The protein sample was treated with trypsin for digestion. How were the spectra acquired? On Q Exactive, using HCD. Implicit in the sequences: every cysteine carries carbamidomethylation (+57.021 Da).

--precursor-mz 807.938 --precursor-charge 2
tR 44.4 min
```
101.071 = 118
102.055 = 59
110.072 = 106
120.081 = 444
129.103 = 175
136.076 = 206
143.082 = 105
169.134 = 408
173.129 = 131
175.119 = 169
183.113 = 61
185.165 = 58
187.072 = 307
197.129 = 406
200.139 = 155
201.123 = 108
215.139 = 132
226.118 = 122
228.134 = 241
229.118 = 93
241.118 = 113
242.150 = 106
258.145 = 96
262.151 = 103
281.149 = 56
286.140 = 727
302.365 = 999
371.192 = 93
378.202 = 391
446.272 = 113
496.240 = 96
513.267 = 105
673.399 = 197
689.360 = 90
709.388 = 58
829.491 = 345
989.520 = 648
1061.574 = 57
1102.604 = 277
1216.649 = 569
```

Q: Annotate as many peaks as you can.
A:
173.13  internal IS-CO
175.12  y1
183.11  internal IS-H2O
187.07  b2
200.14  internal IN-CO
201.12  internal IS
228.13  internal IN
258.15  a3
262.15  y2
286.14  b3
446.27  y4
496.24  b5-NH3
513.27  b5
673.40  y6
829.49  y8
989.52  y9
1102.60  y10
1216.65  y11

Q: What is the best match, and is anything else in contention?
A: DAVINLCGVNIAISR (very strong)